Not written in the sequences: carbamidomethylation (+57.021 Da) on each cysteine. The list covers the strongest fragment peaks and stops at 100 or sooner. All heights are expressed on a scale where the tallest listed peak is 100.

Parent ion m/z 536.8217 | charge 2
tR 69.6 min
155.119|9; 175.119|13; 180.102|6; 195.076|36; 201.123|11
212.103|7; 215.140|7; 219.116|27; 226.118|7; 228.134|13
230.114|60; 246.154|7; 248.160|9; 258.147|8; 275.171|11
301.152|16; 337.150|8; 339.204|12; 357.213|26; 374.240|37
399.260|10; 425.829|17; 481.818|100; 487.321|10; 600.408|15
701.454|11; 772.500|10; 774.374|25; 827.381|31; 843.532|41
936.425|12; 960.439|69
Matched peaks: 275.171 -> y2 +QK; 374.240 -> y3 +V; 487.321 -> y4 +I; 600.408 -> y5 +L; 701.454 -> y6 +T; 772.500 -> y7 +A; 843.532 -> y8 +A; 230.114 -> b2 +TQ; 301.152 -> b3 +A; 258.147 -> y2-NH3; 357.213 -> y3-NH3; 212.103 -> b2-H2O; 399.260 -> internal-ATLI
Ranking:
- TQAATLIVQK - 0.99
Calculated monoisotopic mass: 1071.6288 Da
Precursor error: +0.0 ppm
Bonds covered: 7 of 9
Neutral mass: 1071.629 Da
Order not fixed by the main ion series: T1-Q2, Q9-K10

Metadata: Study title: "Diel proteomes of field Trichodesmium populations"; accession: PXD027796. Conditions of this sample: organism: Trichodesmium; material: colonies of mixed morphology; setting: open ocean surface, subtropical Atlantic; extract: SDS protein extract, tryptic digest. Enzymatic digestion was performed using trypsin. Instrument = Q Exactive HF.